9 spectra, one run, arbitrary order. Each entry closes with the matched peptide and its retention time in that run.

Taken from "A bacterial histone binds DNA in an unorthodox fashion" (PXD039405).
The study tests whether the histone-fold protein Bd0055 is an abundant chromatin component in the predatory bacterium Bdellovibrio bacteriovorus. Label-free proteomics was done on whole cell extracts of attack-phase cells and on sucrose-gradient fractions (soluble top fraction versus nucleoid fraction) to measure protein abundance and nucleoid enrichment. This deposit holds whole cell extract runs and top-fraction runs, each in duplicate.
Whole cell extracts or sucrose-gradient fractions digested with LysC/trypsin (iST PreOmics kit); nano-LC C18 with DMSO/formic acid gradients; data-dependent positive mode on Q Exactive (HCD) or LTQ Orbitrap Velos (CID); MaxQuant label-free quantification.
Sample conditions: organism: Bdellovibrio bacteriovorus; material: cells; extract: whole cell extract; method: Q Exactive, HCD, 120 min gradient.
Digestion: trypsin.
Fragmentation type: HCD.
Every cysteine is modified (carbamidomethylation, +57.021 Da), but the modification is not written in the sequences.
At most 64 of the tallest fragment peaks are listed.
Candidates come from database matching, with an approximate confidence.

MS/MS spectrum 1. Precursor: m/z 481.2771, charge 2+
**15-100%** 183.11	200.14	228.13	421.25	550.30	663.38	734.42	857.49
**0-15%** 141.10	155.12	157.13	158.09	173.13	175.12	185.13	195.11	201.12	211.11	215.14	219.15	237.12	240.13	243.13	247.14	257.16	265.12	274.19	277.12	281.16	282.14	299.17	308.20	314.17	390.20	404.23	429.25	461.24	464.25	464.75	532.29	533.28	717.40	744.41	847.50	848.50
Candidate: NLALEFVR
Chance of being right: 0.99
Other possibilities: none
Peak assignments: int(LA-CO) at 157.13, y1-NH3 at 158.09, y1 at 175.12, int(LA) at 185.13, a2 at 200.14, b2-NH3 at 211.11, int(LE-CO) at 215.14, int(FV-CO) at 219.15, b2 at 228.13, int(LE) at 243.13, int(FV) at 247.14, y2-NH3 at 257.16, y2 at 274.19, int(EF) at 277.12, b3-H2O at 281.16, b3-NH3 at 282.14, b3 at 299.17, int(ALE) at 314.17, int(LEF) at 390.20, y3-NH3 at 404.23, y3 at 421.25, int(ALEF) at 461.24, y4-NH3 at 533.28, y4 at 550.30, y5 at 663.38, y6-NH3 at 717.40, y6 at 734.42, y7 at 847.50, y7 iso1 at 848.50
RT (min): 103.1

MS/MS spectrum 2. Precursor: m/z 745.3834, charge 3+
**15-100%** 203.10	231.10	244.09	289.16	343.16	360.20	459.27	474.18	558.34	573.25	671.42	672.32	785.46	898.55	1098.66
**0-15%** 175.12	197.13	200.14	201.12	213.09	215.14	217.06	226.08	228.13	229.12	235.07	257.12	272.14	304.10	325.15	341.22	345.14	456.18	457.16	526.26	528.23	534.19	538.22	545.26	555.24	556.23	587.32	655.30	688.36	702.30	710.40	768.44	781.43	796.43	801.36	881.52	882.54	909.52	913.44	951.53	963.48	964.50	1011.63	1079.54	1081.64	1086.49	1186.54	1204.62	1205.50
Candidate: TENEVVETSM[Oxidation]SLLNLVVANR
Chance of being right: 0.99
Other possibilities: none
Peak assignments: y1 at 175.12, int(LN-CO) at 200.14, int(SL) at 201.12, a2 at 203.10, b2-H2O at 213.09, int(SM[Oxidation]-H2O) at 217.06, int(EN-H2O) at 226.08, int(LN) at 228.13, int(EV) at 229.12, b2 at 231.10, int(SM[Oxidation]) at 235.07, int(EN) at 244.09, y2-NH3 at 272.14, y2 at 289.16, int(NEV-H2O) at 325.15, int(LLN) at 341.22, int(NEV) at 343.16, b3 at 345.14, y3 at 360.20, b4-H2O at 456.18, b4-NH3 at 457.16, y4 at 459.27, b4 at 474.18, a5 at 545.26, b5-H2O at 555.24, b5-NH3 at 556.23, y5 at 558.34, b5 at 573.25, y6 at 671.42, b6 at 672.32, y7-NH3 at 768.44, y7 at 785.46, y8-NH3 at 881.52, y8 at 898.55, y9 at 1011.63, y10-NH3 at 1081.64, y10 at 1098.66, b11-H2O at 1205.50
RT (min): 136.6

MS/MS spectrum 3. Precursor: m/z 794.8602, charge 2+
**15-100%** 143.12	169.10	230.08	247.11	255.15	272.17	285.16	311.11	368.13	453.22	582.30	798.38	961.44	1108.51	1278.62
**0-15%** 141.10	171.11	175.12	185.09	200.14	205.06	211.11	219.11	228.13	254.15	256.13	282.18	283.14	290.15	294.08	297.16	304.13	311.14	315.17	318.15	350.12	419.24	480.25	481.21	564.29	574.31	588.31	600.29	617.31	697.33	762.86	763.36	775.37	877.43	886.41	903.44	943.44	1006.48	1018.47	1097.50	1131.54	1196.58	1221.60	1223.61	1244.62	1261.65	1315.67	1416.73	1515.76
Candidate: YM[Oxidation]GLFYTDYFPR
Chance of being right: 0.99
Other possibilities: none
Peak assignments: int(GL-CO) at 143.12, int(GL) at 171.11, y1 at 175.12, int(M[Oxidation]G) at 205.06, b2-CH4SO at 247.11, y2-NH3 at 255.15, y2 at 272.17, int(FY-CO) at 283.14, b3-CH4SO at 304.13, b2 at 311.11, int(FY) at 311.14, int(M[Oxidation]GL) at 318.15, b3-H2O at 350.12, b3 at 368.13, y3 at 419.24, a4 at 453.22, b4 at 481.21, y4 at 582.30, y5 at 697.33, precursor-CH4SO(2+) at 762.86, precursor-CH4SO(2+) iso1 at 763.36, y6 at 798.38, y7-H2O at 943.44, y7 at 961.44, y8 at 1108.51, y9 at 1221.60, y10 at 1278.62
RT (min): 127.1

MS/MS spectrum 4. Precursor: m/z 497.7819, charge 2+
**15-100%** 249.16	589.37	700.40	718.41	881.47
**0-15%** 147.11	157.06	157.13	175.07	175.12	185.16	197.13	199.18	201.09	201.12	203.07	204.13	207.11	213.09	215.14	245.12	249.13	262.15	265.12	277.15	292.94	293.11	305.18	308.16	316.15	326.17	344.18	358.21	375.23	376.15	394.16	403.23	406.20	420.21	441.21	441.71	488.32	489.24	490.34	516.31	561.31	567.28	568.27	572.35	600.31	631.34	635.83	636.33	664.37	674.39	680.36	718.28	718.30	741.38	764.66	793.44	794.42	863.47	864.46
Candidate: LYETLLSR
Chance of being right: 0.99
Other possibilities: none
Peak assignments: y1 at 175.12, int(TL-H2O) at 197.13, int(LS) at 201.12, int(TL) at 215.14, y2-NH3 at 245.12, a2 at 249.16, y2 at 262.15, int(YE-CO) at 265.12, b2 at 277.15, int(YE) at 293.11, int(ETL-H2O) at 326.17, int(ETL) at 344.18, y3-NH3 at 358.21, y3 at 375.23, int(YET-H2O) at 376.15, int(YET) at 394.16, b3 at 406.20, y4 at 488.32, b4-H2O at 489.24, y5 at 589.37, y6-H2O at 700.40, y6 at 718.41, y7-H2O at 863.47, y7 at 881.47
RT (min): 89.2

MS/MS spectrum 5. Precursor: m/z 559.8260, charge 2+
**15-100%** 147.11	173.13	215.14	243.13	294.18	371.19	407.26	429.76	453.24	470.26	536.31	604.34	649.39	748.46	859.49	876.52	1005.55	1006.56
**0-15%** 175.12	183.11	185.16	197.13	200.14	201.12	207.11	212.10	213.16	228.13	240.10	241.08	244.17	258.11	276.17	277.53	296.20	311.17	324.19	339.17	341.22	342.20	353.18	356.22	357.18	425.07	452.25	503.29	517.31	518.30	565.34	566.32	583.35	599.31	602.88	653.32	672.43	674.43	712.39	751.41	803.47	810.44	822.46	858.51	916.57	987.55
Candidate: LEQVLELFK
Chance of being right: 0.98
Other possibilities: none
Peak assignments: y1 at 147.11, int(VL-CO) at 185.16, int(QV-CO) at 200.14, int(VL) at 213.16, a2 at 215.14, int(QV) at 228.13, int(EQ-H2O) at 240.10, b2 at 243.13, int(EQ) at 258.11, y2-H2O at 276.17, y2 at 294.18, int(VLE-H2O) at 324.19, int(EQV-H2O) at 339.17, int(QVL) at 341.22, int(VLE) at 342.20, b3-H2O at 353.18, int(LEL) at 356.22, int(EQV) at 357.18, b3 at 371.19, y3 at 407.26, y7-H2O(2+) at 429.76, b4-H2O at 452.25, b4-NH3 at 453.24, b4 at 470.26, y8(2+) at 503.29, y4-H2O at 518.30, y4 at 536.31, b5-H2O at 565.34, b5-NH3 at 566.32, b5 at 583.35, y5 at 649.39, b6 at 712.39, y6 at 748.46, y7-H2O at 858.51, y7-NH3 at 859.49, y7 at 876.52, y8-H2O at 987.55, y8 at 1005.55, y8 iso1 at 1006.56
RT (min): 123.8

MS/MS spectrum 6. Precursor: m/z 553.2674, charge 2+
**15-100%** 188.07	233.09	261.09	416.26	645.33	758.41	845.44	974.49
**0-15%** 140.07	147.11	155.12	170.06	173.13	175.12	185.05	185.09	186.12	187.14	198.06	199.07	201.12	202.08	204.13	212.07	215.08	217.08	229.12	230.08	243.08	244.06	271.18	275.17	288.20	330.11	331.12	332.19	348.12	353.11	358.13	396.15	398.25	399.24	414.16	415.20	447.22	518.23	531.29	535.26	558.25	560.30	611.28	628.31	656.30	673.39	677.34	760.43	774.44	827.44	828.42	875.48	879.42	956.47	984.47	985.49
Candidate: MESINDQIR
Chance of being right: 0.99
Other possibilities: none
Peak assignments: int(SI-CO) at 173.13, y1 at 175.12, int(ES-H2O) at 199.07, int(SI) at 201.12, int(ES) at 217.08, a2 at 233.09, b2-H2O at 243.08, b2 at 261.09, y2-NH3 at 271.18, y2 at 288.20, b3-H2O at 330.11, b3 at 348.12, int(NDQ) at 358.13, y3-NH3 at 399.24, y3 at 416.26, y4 at 531.29, y5-NH3 at 628.31, y5 at 645.33, y6 at 758.41, y7-H2O at 827.44, y7-NH3 at 828.42, y7 at 845.44, y8-H2O at 956.47, y8 at 974.49
Another precursor seems to contribute: DNTTIIDGAGK [z=2] - y1 at 147.11, y2 at 204.13, b2 at 230.08, y3 at 275.17, y4 at 332.19, y5 at 447.22, y6 at 560.30, y7 at 673.39, y8 at 774.44, y9 at 875.48
RT (min): 63.0

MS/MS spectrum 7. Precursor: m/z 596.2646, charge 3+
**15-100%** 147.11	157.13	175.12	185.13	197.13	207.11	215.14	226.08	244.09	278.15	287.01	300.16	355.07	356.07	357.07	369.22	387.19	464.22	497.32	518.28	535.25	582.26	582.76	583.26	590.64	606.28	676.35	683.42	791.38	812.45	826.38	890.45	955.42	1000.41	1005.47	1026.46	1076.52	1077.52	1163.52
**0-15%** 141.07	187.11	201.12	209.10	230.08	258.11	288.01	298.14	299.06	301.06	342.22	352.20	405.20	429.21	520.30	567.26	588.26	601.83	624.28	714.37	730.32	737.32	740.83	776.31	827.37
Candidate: ELAYM[Oxidation]HAEGYAAGEMK
Chance of being right: 0.99
Other possibilities: none
Peak assignments: y1 at 147.11, a2 at 215.14, int(AEG) at 258.11, y2 at 278.15, y4 at 464.22, y5 at 535.25, y11(2+) at 582.26, y11(2+) iso1 at 582.76, y11(2+) iso2 at 583.26, y6 at 606.28, b5 at 624.28, y13(2+) at 737.32, y8 at 826.38, y9 at 955.42, b9-H2O at 1000.41, y10 at 1026.46, y11 at 1163.52
RT (min): 73.0

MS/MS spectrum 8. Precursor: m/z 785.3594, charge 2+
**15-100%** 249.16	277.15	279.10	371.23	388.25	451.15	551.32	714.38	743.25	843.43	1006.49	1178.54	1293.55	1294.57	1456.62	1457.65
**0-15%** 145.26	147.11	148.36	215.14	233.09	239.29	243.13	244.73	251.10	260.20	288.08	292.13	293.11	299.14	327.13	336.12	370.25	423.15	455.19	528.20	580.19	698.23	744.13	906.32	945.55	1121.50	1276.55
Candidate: IYDGDYEYYQLK
Chance of being right: 0.99
Other possibilities: none
Peak assignments: y1 at 147.11, a2 at 249.16, int(YD-CO) at 251.10, y2 at 260.20, b2 at 277.15, int(YD) at 279.10, int(DGD) at 288.08, int(YQ) at 292.13, int(YE) at 293.11, int(YY-CO) at 299.14, int(YY) at 327.13, int(YDG) at 336.12, y3-H2O at 370.25, y3-NH3 at 371.23, y3 at 388.25, int(YYQ) at 455.19, y4 at 551.32, y5 at 714.38, y6 at 843.43, y7 at 1006.49, y9 at 1178.54, y10-NH3 at 1276.55, y10 at 1293.55, y11 at 1456.62
RT (min): 100.8

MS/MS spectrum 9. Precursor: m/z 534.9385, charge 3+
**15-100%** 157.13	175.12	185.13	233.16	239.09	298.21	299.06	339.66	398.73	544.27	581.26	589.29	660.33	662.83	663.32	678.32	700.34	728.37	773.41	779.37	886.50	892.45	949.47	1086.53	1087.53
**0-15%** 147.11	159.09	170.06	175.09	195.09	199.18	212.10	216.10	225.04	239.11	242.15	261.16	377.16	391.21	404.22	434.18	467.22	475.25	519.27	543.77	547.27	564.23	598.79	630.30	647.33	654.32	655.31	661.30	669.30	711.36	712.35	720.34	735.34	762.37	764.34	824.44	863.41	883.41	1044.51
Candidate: FLQQHGITPNYER
Chance of being right: 0.99
Other possibilities: none
Peak assignments: y1 at 175.12, int(HG) at 195.09, int(PN) at 212.10, a2 at 233.16, int(LQ) at 242.15, b2 at 261.16, y5(2+) at 339.66, b7-NH3(2+) at 404.22, y3 at 467.22, y9(2+) at 543.77, y4-NH3 at 564.23, y4 at 581.26, y10-H2O(2+) at 598.79, y5-NH3 at 661.30, y11-H2O(2+) at 662.83, y11-NH3(2+) at 663.32, y5 at 678.32, b6 at 711.36, y12(2+) at 728.37, y6 at 779.37, b7 at 824.44, y7 at 892.45, y8 at 949.47, y9 at 1086.53, y9 iso1 at 1087.53
RT (min): 63.1